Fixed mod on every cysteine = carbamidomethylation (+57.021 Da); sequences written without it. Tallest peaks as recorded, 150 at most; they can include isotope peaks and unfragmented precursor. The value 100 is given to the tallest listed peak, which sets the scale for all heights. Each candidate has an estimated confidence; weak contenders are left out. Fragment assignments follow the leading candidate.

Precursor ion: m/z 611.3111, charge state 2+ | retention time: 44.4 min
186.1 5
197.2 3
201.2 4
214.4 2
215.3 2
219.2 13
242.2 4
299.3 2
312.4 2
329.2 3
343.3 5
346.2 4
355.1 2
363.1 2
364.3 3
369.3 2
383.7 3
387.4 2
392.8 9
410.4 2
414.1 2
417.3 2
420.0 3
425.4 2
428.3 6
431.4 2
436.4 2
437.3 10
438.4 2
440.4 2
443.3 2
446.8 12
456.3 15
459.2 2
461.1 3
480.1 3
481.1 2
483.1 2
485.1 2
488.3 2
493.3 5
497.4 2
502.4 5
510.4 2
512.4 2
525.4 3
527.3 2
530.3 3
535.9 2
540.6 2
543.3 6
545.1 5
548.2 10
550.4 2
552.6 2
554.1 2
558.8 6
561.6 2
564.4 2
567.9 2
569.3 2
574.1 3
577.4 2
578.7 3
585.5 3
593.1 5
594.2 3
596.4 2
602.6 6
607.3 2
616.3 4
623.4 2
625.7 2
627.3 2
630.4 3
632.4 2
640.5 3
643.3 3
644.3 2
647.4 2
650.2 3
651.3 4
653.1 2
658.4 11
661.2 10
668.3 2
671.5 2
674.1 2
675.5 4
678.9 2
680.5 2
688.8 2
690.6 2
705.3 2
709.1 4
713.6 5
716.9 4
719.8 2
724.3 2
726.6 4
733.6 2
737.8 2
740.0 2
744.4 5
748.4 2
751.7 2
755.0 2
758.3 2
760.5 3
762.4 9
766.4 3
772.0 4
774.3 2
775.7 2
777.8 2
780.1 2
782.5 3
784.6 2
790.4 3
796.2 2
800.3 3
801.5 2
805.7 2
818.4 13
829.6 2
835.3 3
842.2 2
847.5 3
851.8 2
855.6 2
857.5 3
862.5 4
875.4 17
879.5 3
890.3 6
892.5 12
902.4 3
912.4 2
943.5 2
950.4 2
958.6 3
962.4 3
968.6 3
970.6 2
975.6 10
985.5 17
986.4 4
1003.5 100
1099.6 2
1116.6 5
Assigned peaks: 219.2: y(2) +LS, 242.2: b(2) +KI, 343.3: b(3) +T, 456.3: b(4) +I, 543.3: b(5) +S, 658.4: b(6) +D, 818.4: b(7) +C, 875.4: b(8) +G, 1003.5: b(9) +Q, 1116.6: b(10) +L, 329.2: y(3)-H2O, 661.2: y(6)-H2O, 962.4: y(9)-H2O, 525.4: b(5)-H2O, 857.5: b(8)-H2O, 985.5: b(9)-H2O, 428.3: a(4), 975.6: a(9)
Best candidate: KITISDCGQLS
P(correct): 0.99
PTMs: only the fixed ones
Calculated mass: 1220.6071 Da
Share of listed intensity explained: 38%
Cleavages seen: 9 of 10
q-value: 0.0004
From protein: Peptidyl-prolyl cis-trans isomerase (PPIA, A0A6J0UGD9)
Residues: 155-165
Protein's organism: Pogona vitticeps
Measured neutral mass: 1220.608 Da

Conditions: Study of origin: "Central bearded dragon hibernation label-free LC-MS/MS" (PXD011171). The material is from Pogona vitticeps. Tissue homogenized in RIPA buffer with protease inhibitors, trypsin digestion, nanoLC C18 60 min gradient, Orbitrap Fusion Lumos positive DDA, HCD with ion-trap MS2, label-free quantification, Mascot search. The enzyme used for digestion was trypsin. Measurements were performed with Orbitrap Fusion Lumos as the instrument. Fragment masses are of low resolution, good to about 0.5 m/z.